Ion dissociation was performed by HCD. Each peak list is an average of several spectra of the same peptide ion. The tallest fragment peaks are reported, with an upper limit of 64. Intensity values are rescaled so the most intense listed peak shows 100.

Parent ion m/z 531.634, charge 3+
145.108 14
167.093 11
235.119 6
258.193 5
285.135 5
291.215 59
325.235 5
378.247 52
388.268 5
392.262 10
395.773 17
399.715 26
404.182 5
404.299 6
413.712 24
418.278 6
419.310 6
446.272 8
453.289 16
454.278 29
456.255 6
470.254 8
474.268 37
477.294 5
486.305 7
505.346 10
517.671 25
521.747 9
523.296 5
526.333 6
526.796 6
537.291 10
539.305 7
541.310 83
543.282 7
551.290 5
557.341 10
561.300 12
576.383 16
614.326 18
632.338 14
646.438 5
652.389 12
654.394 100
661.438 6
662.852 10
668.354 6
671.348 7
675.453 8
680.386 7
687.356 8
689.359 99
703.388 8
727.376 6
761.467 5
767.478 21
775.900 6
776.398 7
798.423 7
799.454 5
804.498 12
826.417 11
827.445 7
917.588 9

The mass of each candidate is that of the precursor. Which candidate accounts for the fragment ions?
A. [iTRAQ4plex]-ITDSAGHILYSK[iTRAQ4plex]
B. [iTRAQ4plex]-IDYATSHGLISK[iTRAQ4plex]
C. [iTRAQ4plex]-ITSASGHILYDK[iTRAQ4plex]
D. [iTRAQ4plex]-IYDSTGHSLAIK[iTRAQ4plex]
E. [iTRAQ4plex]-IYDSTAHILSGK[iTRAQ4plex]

A; [iTRAQ4plex]-ITDSAGHILYSK[iTRAQ4plex]. Matches among the b and y ions: 15 for A, 5 for B, 7 for C, 5 for D and 5 for E.

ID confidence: almost certain
Peak assignments: 291.215 = y_1, 378.247 = y_2, 541.310 = y_3, 654.394 = y_4, 767.478 = y_5, 668.354 = y_11++, 258.193 = b_1, 474.268 = b_3, 561.300 = b_4, 632.338 = b_5, 689.359 = b_6, 826.417 = b_7, 413.712 = b_7++, 470.254 = b_8++, 526.796 = b_9++, 523.296 = y_3-H2O, 456.255 = b_3-H2O, 614.326 = b_5-H2O, 671.348 = b_6-H2O, 446.272 = a_3, 798.423 = a_7, 145.108 = whole tag